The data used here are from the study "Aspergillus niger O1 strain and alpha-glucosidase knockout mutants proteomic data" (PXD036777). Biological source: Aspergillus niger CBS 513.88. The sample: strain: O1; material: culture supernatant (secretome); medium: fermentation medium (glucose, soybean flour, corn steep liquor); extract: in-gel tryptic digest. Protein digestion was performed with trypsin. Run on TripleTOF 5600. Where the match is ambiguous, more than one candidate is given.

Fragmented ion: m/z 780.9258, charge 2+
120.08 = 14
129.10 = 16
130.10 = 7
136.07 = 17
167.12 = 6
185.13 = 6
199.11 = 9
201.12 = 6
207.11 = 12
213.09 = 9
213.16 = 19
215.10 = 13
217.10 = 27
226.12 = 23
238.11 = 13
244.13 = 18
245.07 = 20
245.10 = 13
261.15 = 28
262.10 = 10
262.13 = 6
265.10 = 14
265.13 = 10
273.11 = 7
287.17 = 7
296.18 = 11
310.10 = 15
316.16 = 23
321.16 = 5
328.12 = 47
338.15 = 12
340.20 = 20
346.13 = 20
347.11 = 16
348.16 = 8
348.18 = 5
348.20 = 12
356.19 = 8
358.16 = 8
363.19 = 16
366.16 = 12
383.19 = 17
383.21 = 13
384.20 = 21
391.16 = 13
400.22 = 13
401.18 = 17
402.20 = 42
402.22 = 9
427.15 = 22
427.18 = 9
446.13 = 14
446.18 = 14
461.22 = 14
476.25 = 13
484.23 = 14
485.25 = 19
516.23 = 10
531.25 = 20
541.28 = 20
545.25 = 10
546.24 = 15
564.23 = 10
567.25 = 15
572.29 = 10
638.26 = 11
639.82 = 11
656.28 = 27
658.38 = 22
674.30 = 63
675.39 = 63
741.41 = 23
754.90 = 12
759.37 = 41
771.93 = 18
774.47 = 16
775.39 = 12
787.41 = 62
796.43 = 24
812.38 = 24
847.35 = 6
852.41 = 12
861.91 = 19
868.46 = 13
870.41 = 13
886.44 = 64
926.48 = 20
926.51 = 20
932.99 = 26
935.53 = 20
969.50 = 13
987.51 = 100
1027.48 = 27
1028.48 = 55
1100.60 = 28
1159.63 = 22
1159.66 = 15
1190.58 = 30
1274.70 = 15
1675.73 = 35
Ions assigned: 261.15 y2, 348.18 y3, 675.39 y6, 774.47 y7, 1159.66 y11, 1274.70 y12, 287.17 b3, 402.20 b4, 546.24 b6, 674.30 b7, 787.41 b8, 886.44 b9, 987.51 b10, 1100.60 b11, 129.10 y1-H2O, 244.13 y2-NH3, 658.38 y6-NH3, 384.20 b4-H2O, 656.28 b7-H2O, 868.46 b9-H2O, 969.50 b10-H2O, 485.25 b10-H2O 2+, 771.93 parent-H2O 2+
Shortlist:
#1 KGTDGSQIVTILSNK | very high, 99%
Modifications: none; Elemental formula: C66H117N19O24; Mass error: -9.5 ppm; Share of listed intensity explained: 36%; Backbone bonds with an ion: 10 of 14; Observed mass: 1559.837 Da; Order taken from the database: K1-T3, G5-S6, N14-K15